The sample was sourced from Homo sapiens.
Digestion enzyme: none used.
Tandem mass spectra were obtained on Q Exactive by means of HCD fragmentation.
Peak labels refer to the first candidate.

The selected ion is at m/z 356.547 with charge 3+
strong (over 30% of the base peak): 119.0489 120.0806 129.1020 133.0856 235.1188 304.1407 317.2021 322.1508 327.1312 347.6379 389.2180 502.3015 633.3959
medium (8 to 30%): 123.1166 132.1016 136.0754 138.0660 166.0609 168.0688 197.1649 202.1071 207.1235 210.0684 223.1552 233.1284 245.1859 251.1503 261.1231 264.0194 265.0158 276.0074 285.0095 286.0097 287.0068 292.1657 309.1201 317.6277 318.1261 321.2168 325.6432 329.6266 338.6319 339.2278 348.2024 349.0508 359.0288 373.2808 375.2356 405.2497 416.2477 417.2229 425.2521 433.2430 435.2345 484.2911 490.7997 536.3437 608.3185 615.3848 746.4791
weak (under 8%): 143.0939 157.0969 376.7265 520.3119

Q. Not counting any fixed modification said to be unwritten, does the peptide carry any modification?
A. Nope.

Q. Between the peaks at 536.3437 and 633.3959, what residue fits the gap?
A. For a gap of 97.0522, the match is proline (P), with residue mass 97.0528.

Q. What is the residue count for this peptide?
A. The peptide is 9 residues long.

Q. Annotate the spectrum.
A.
y(1): 132.1016
y(2): 245.1859
y(3): 373.2808
y(4): 536.3437
y(5): 633.3959
y(5)++: 317.2021
y(6): 746.4791
y(8)++: 490.7997
b(3): 322.1508
b(4): 435.2345
b(3)-H2O: 304.1407
b(4)-H2O: 417.2229
a(2): 157.0969
internal PHI: 348.2024
internal PYK: 389.2180
internal YKL: 405.2497
internal IPYK: 502.3015
internal PHIPY: 608.3185
Imm-Y: 136.0754

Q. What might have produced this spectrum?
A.
1) SPHIPYKLL, probability 99%

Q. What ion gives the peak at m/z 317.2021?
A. m/z 317.2021 is labelled y(5)++, which refers to the last 5 residues (PYKLL), charge 2+.